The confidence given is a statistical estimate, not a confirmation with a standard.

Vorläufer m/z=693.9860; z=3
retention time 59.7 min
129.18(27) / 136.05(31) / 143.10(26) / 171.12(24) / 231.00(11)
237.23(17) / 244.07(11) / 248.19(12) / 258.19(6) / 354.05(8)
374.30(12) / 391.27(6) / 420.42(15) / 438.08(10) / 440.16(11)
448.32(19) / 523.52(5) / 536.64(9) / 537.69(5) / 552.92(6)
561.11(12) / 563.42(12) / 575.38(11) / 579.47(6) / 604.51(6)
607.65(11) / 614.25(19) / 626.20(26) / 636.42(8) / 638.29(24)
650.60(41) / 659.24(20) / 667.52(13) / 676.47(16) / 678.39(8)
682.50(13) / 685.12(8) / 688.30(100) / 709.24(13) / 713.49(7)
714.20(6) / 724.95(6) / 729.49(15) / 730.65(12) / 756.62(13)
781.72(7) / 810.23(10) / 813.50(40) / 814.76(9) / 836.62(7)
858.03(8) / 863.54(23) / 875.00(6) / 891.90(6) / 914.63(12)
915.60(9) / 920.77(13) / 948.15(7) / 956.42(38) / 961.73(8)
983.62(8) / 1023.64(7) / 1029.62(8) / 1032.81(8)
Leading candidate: QFDQLDKQYTYSDWSR
How sure: near certain
Other contenders: nothing close
PTMs: none | Elemental formula: C93H130N24O31 | Monoisotopic mass: 2078.9334 Da | Precursor mass error: +1.3 ppm | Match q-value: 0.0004 | Protein match: Outer membrane protein assembly factor BamD (bamD, A0A2N9AQJ1) | Position in protein: 70-85 | Precursor neutral mass: 2078.936 Da
Fragment matches:
129.18(27) ? / 136.05(31) Y immonium / 143.10(26) ? / 171.12(24) ? / 231.00(11) ?
237.23(17) ? / 244.07(11) ? / 248.19(12) a2 / 258.19(6) b2-H2O / 354.05(8) ?
374.30(12) b3-NH3 or b6++ / 391.27(6) b3 / 420.42(15) ? / 438.08(10) ? / 440.16(11) ?
448.32(19) y3 / 523.52(5) ? / 536.64(9) ? / 537.69(5) ? / 552.92(6) ?
561.11(12) ? / 563.42(12) y4 / 575.38(11) ? / 579.47(6) ? / 604.51(6) a5
607.65(11) ? / 614.25(19) ? / 626.20(26) ? / 636.42(8) ? / 638.29(24) ?
650.60(41) y5 / 659.24(20) ? / 667.52(13) y10++ / 676.47(16) ? / 678.39(8) ?
682.50(13) ? / 685.12(8) ? / 688.30(100) parent-H2O+++ / 709.24(13) ? / 713.49(7) ?
714.20(6) ? / 724.95(6) y11++ / 729.49(15) b6-H2O / 730.65(12) ? / 756.62(13) ?
781.72(7) y12++ / 810.23(10) ? / 813.50(40) y6 / 814.76(9) ? / 836.62(7) y13-H2O++
858.03(8) ? / 863.54(23) ? / 875.00(6) ? / 891.90(6) ? / 914.63(12) y7
915.60(9) ? / 920.77(13) ? / 948.15(7) ? / 956.42(38) ? / 961.73(8) ?
983.62(8) ? / 1023.64(7) ? / 1029.62(8) ? / 1032.81(8) ?

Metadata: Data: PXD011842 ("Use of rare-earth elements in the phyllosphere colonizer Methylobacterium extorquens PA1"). Sample origin: Methylorubrum extorquens PA1. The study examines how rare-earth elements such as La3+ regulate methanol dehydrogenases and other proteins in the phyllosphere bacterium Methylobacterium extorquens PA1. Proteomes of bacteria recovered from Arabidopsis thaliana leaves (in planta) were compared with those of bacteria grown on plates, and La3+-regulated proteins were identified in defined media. Sample details: strain: PA1; material: bacterial cells. Proteins were cut into peptides with trypsin. The instrument was Orbitrap Fusion, and the fragmentation method was HCD. Fragment masses are of low resolution, good to about 0.5 m/z.